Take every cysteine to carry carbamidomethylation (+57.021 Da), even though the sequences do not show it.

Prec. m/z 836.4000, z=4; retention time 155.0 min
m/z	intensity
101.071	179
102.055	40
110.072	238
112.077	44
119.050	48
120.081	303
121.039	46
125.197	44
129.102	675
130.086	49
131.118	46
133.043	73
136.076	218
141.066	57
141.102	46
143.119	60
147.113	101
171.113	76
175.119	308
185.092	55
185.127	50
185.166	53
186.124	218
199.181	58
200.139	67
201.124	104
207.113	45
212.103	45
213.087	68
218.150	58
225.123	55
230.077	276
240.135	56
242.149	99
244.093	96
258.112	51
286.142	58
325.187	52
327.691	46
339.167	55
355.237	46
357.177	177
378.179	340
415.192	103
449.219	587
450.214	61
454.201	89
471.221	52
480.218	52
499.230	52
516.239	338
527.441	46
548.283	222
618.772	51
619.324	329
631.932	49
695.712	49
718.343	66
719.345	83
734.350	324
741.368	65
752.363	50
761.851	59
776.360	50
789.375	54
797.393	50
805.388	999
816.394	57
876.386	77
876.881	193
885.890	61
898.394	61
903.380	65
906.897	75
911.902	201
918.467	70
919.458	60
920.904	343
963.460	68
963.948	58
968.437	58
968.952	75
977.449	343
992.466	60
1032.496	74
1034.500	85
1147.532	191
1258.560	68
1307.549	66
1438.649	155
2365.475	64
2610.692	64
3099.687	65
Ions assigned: {"y1": 147.113, "y2": 218.150, "y3": 378.179, "y4": 449.219, "y5": 548.283, "y6": 619.324, "y7": 734.350, "y8": 805.388, "y9": 918.467, "y10": 1032.496, "y11": 1147.532, "b2": 230.077, "b4": 415.192, "b5": 516.239, "b14++": 718.343, "b15++": 761.851, "b18++": 920.904, "b19++": 977.449, "y1-H2O": 129.102, "y1-NH3": 130.086, "y2-H2O": 200.139, "y2-NH3": 201.124, "y12-NH3": 1258.560, "b17-H2O++": 876.386, "b17-NH3++": 876.881, "b18-H2O++": 911.902, "b19-H2O++": 968.437, "b19-NH3++": 968.952, "b28-NH3++": 1438.649, "internal-AV-CO": 143.119, "internal-AV": 171.113, "internal-AL": 185.127, "internal-GK": 186.124, "internal-LQ": 242.149, "internal-QD": 244.093, "internal-PGAV": 325.187, "internal-LQD": 357.177, "internal-LQDN": 471.221, "Q immonium": 101.071, "H immonium": 110.072, "C(cam) immonium": 133.043}
Top hit: NDGKTPGAVNACHLSCSALLQDNIADAVACAK isolated at M+1
Certainty: 0.90
Modifications: only the fixed ones
Chemical formula: C136H225N43O49S3
Monoisotopic mass: 3340.5598 Da
Intensity explained: 69%
Backbone bonds with an ion: 18 of 31
Source protein: Lysozyme C (LYZ, P61626)
Species: Homo sapiens
Order taken from the database: N1-D2, G3-K4, P6-L14, C16-A18, L20-Q21

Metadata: This one is from Homo sapiens. Sample conditions: material: peripheral blood mononuclear cells; treatment: untreated control; extract: nuclear proteins; method: Q Exactive LC-MS/MS. Fragmentation used: HCD.